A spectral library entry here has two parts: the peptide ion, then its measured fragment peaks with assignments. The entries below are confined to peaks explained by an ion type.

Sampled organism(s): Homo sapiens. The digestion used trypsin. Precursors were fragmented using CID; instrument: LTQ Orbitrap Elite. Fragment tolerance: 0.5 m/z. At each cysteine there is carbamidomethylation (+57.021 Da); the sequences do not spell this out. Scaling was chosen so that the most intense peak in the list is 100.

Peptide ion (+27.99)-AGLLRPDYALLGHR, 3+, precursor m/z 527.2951
<pre>
656.0:100% (y11^2)
369.2:72% (y3)
595.5:38% (y5)
482.2:33% (y4)
985.5:27% (b9)
1098.7:25% (b10)
914.4:24% (b8)
599.8:22% (y10^2)
915.5:16% (b8 isotope)
415.5:16% (y7^2)
1099.8:15% (b10 isotope)
751.4:13% (b7)
457.7:11% (b8^2)
483.3:9% (y4 isotope)
370.3:9% (y3 isotope)
312.3:7% (y2)
465.3:7% (y4-NH3)
986.5:6% (b9 isotope)
752.5:4% (b7 isotope)
1211.8:4% (b11)
539.2:4% (b5)
298.2:4% (y5^2)
</pre>
Confidence: high, 85%